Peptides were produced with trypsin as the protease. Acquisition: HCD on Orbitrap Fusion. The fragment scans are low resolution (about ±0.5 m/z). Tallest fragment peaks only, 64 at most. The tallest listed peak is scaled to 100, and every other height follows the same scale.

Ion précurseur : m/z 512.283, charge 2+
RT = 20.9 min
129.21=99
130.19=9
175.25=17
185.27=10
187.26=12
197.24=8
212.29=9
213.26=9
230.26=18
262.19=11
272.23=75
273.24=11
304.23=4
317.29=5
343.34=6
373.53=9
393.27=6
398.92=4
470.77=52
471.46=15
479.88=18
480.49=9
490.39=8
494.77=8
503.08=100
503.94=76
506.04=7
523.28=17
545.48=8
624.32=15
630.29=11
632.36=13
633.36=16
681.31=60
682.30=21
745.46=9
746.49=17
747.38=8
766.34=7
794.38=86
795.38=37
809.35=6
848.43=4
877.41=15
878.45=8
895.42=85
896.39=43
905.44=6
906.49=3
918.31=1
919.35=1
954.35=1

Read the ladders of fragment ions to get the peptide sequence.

Neutral precursor mass: 1022.551 Da, from m/z 512.283 at charge 2+.

The y series goes from the C-terminus, and its starting value is water plus a proton (19.018):
y1 175.25: +156.23 = R
y 523.28: +348.03 = unidentified residues
y 624.32: +101.04 = T
y 681.31: +56.99 = G
y 794.38: +113.07 = L/I
y 895.42: +101.04 = T
Final y -> MH+: 128.14 = K/Q

b ions read from the N-terminal end; the starting point is a proton (1.007):
b2 230.26: +229.25 = tentatively D + N, or K/Q + T, order unknown
b3 343.34: +113.08 = L/I

Combined: (K/Q)TLGT<348.03>R. These steps give only the mass of each gap. Leu and Ile weigh the same, so both are written L.

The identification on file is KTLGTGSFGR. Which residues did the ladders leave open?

348.03 = GSFG (calculated 348.143)
Whole peptide: calculated 1022.551 Da, measured 1022.551.

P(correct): 0.99
Fragment matches:
m/z 175.25: y1
m/z 212.29: b2-18
m/z 213.26: b2-17
m/z 230.26: b2
m/z 262.19: y5^2
m/z 343.34: b3
m/z 503.08: precursor-18^2
m/z 523.28: y5
m/z 624.32: y6
m/z 681.31: y7
m/z 682.30: y7+i
m/z 794.38: y8
m/z 795.38: y8+i
m/z 877.41: y9-18
m/z 895.42: y9
m/z 896.39: y9+i